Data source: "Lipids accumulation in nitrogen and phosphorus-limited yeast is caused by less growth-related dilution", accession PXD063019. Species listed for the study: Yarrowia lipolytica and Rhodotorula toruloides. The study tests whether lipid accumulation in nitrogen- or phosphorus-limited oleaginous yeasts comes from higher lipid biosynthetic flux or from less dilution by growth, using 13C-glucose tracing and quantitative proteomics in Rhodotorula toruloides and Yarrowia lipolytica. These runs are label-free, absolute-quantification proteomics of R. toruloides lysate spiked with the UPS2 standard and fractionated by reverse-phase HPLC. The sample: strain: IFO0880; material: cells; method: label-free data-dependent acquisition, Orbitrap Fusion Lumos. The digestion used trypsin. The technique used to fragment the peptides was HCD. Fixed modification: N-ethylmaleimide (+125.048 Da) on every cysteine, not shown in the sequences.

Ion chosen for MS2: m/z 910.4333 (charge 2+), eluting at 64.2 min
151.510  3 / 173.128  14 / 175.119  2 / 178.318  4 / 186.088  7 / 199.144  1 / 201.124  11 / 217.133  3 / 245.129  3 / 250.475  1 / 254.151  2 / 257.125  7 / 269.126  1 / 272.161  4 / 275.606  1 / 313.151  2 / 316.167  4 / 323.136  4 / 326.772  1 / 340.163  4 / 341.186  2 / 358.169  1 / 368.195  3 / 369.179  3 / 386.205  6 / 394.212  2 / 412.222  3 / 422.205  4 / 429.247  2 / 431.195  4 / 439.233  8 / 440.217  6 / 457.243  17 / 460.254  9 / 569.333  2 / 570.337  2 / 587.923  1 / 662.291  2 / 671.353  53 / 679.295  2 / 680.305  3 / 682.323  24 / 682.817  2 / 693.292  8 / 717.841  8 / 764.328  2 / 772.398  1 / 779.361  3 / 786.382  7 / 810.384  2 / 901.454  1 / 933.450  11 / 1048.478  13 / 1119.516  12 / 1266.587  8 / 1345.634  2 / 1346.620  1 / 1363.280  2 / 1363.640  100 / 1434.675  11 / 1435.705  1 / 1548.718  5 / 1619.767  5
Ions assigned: {"175.12": "y1 +R", "460.25": "y4 +PST", "671.35": "y6 +PN", "786.38": "y7 +D", "933.45": "y8 +F", "1048.48": "y9 +D", "1119.52": "y10 +A", "1266.59": "y11 +F", "1363.64": "y12 +P", "682.32": "y12 2+", "1434.68": "y13 +A", "717.84": "y13 2+", "1548.72": "y14 +N", "1619.77": "y15 +A", "810.38": "y15 2+", "201.12": "b2 +TV", "272.16": "b3 +A", "386.21": "b4 +N", "457.24": "b5 +A", "772.40": "b8 +PFA", "1345.63": "y12-H2O", "1346.62": "y12-NH3", "254.15": "b3-H2O", "368.20": "b4-H2O", "369.18": "b4-NH3", "439.23": "b5-H2O", "440.22": "b5-NH3", "173.13": "a2", "429.25": "a5", "186.09": "int AN", "217.13": "int PF-CO", "245.13": "int PF", "257.13": "int ANA", "316.17": "int APF", "431.20": "int PFAD", "693.29": "int PFADFD"}
ID: TVANAPFADFDPNPSTR
Match probability: 0.99
Lower-ranked matches: -
PTMs: none
Formula: C80H118N22O27
Monoisotopic mass: 1818.8537 Da
Backbone bonds with an ion: 12 of 16
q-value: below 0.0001
Peptide ends: one end was not made by the enzyme